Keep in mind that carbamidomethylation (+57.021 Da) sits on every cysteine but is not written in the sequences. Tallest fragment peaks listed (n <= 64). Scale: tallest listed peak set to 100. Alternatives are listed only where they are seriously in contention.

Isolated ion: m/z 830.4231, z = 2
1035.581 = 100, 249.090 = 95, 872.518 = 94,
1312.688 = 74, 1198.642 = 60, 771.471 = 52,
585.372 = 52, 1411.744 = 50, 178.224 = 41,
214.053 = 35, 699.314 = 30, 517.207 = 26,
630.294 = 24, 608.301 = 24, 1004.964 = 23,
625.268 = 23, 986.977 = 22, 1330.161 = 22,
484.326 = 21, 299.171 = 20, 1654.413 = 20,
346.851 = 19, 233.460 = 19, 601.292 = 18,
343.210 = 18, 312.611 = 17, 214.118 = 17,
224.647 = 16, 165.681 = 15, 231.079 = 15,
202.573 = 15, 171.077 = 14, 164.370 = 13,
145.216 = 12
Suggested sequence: TM(+15.99)VNYYTSVTPVLR
Confidence: very high
Modified residues: oxidation on M2
Chemical formula: C74H118N18O23S
Calculated monoisotopic mass: 1658.8338 Da
Mass error: -1.3 ppm
Share of listed intensity explained: 58%
Protein: Polypyrimidine tract-binding protein 1 (PTBP1, P26599)
Location: 109-122
Observed mass: 1658.832 Da
Specificity: one end was not made by the enzyme
Order not fixed by the main ion series: T1-M2, S8-V9, P11-R14
Annotated peaks:
- 214.118: VN internal
- 231.079: b2-H2O
- 249.090: b2
- 484.326: y4
- 585.372: y5
- 625.268: b5
- 771.471: y7
- 872.518: y8
- 1035.581: y9
- 1198.642: y10
- 1312.688: y11
- 1411.744: y12

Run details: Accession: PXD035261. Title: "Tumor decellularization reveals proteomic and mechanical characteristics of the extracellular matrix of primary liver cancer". Sample species: Homo sapiens. Digestion was done with trypsin. The instrument was Orbitrap Fusion Lumos, and the fragmentation method was HCD.